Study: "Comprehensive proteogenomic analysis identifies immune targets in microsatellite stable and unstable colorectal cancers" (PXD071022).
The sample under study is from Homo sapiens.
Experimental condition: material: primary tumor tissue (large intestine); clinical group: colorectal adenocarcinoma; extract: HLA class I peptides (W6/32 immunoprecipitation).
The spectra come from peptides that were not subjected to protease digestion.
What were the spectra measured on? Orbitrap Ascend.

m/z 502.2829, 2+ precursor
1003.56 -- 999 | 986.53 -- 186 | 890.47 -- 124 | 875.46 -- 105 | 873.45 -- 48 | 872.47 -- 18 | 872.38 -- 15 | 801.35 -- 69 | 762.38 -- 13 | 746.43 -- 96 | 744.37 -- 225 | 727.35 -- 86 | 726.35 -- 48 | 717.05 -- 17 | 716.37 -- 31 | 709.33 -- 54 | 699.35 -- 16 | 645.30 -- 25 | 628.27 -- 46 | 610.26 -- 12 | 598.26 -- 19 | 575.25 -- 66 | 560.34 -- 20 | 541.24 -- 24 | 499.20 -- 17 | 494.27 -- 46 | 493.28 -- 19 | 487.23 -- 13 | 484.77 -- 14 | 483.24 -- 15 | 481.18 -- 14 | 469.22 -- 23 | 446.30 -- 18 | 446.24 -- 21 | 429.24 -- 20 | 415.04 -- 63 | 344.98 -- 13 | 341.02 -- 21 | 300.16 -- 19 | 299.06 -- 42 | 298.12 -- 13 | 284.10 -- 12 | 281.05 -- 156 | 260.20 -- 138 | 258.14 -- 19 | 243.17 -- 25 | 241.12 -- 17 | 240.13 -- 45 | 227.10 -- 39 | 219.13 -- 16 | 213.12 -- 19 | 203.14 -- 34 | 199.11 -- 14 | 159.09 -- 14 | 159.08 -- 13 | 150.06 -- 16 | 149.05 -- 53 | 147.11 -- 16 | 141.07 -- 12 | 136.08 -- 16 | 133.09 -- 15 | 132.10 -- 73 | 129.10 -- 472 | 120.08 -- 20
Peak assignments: 132.10 -> y1 +L, 260.20 -> y2 +K, 446.30 -> y4 +SV, 560.34 -> y5 +N, 746.43 -> y6 +W, 875.46 -> y7 +E, 258.14 -> b2 +KE, 645.30 -> b5 +WNS, 744.37 -> b6 +V, 872.47 -> b7 +K, 243.17 -> y2-NH3, 240.13 -> b2-H2O, 241.12 -> b2-NH3, 541.24 -> b4-NH3, 628.27 -> b5-NH3, 726.35 -> b6-H2O, 727.35 -> b6-NH3, 716.37 -> a6, 493.28 -> p-H2O(2+), 1003.56 -> p, 487.23 -> int WNSV, 159.09 -> W immonium
Candidate: KEWNSVKL
Certainty: 99%
Alternative assignments: nothing close
Modified residues: none; Elemental formula: C46H74N12O13; Monoisotopic mass: 1002.5498 Da; Precursor mass error: +1.4 ppm; Share of listed intensity explained: 52%; Backbone bonds with an ion: 7 of 7; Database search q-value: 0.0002; Source protein: Activating signal cointegrator 1 complex subunit 1 (ASCC1, Q8N9N2); Taxon: Homo sapiens